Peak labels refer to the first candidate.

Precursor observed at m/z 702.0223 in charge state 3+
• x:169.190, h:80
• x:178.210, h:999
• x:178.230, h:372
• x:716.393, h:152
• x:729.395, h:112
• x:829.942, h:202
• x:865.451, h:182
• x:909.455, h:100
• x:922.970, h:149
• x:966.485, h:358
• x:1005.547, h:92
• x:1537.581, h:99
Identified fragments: y13(2+) (829.942); y14(2+) +A (865.451); y15(2+) +D (922.970); y16(2+) +S (966.485)
Possible identities:
1. ATSDADLK[GG]EHMVGIIFSR - uncertain, 60%
2. anything else - uncertain, 40%

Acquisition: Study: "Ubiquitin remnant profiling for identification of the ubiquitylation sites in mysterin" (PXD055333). Sample: Homo sapiens. The sample: strain: HEK293T; material: cells; extract: K-ε-GG ubiquitin remnant peptide enrichment. Digested with trypsin. Instrument used: Orbitrap Fusion Lumos. Fragmentation used: HCD.